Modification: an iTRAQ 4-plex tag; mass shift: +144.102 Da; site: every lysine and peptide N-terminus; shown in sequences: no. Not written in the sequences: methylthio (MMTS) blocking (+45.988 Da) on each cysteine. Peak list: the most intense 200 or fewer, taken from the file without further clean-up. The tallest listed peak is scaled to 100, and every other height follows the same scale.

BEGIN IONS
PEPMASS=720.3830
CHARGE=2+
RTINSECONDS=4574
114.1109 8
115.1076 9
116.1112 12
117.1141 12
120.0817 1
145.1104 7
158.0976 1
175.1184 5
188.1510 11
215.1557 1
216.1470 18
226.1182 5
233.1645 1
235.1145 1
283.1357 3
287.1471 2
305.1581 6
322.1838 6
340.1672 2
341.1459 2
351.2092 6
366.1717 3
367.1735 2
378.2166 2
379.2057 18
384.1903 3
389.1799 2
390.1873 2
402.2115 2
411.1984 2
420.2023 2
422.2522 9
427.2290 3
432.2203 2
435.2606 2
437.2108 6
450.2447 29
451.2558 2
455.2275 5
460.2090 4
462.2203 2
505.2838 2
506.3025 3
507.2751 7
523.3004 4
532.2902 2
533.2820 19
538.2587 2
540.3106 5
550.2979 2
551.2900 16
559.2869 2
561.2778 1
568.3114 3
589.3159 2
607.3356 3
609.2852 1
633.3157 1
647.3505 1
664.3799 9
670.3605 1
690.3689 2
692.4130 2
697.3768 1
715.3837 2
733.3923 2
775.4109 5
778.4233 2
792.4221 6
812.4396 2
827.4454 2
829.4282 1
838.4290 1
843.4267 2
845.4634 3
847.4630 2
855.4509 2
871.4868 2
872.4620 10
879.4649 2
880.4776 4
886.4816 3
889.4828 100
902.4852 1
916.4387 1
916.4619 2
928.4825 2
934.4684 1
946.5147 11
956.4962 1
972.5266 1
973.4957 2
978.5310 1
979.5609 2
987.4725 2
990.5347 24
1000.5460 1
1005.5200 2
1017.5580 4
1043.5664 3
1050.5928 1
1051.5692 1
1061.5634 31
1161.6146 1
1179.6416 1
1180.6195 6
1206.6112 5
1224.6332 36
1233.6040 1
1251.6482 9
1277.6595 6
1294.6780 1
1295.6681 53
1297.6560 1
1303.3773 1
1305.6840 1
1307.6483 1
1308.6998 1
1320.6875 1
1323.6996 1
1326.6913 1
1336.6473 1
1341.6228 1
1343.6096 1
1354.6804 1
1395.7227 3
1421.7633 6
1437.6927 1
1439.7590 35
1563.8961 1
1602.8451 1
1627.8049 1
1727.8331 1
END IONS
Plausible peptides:
  AYATPQGTAIFR 99%
PTMs: only the fixed ones
Chemical formula: C63[13C]3H102N17[15N]O18
Monoisotopic mass: 1438.7690 Da
Precursor error: -12.2 ppm
Bond coverage: 10 of 11
From protein: Branched-chain-amino-acid aminotransferase (ilvE, B7J566)
Protein positions: 43-54
Organism: Acidithiobacillus ferrooxidans
Measured neutral mass: 1438.751 Da
Residues whose order the peaks leave open: G7-T8
Identified fragments: y8+ at 889.4828, y11+ at 1224.6332, p+ at 1439.7590, y10+ at 1061.5634, b3+ at 450.2447, y9+ at 990.5347, b4-H2O+ at 533.2820, b2+ at 379.2057, b1+ at 216.1470, b4+ at 551.2900, tag reporter at 117.1141, tag reporter at 116.1112, a1+ at 188.1510, y8-NH3+ at 872.4620, a3+ at 422.2522, tag reporter at 115.1076, y6+ at 664.3799, tag reporter at 114.1109, y2-NH3+ at 305.1581, y7+ at 792.4221, y2+ at 322.1838, a2+ at 351.2092, y1+ at 175.1184, y11-H2O+ at 1206.6112, y7-NH3+ at 775.4109, internal PQ at 226.1182, y4+ at 506.3025, y10-H2O+ at 1043.5664, internal PQG at 283.1357, y8-H2O+ at 871.4868, y9-NH3+ at 973.4957, b9+ at 1005.5200, y3+ at 435.2606, b8-H2O+ at 916.4619, b8+ at 934.4684, y6-NH3+ at 647.3505, F immonium at 120.0817, y9-H2O+ at 972.5266

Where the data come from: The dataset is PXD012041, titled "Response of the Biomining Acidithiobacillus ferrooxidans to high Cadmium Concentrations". The sample comes from Acidithiobacillus ferrooxidans ATCC 53993. Cells washed, sonicated; proteins precipitated, reduced (TCEP), alkylated (MMTS), trypsin-digested, iTRAQ 4-plex labelled (114 control, 115 adapted 100 mM CdSO4, 116 75 mM CdSO4 shock), pooled; nanoLC C18 250 min gradient, TripleTOF 5600 IDA. Conditions of this sample: strain: ATCC 53993; material: cells; itraq mix: control (114), adapted to 100 mM CdSO4 (115), 60 min shock in 75 mM CdSO4 (116). The protein sample was treated with trypsin for digestion. MS/MS acquired on TripleTOF 5600.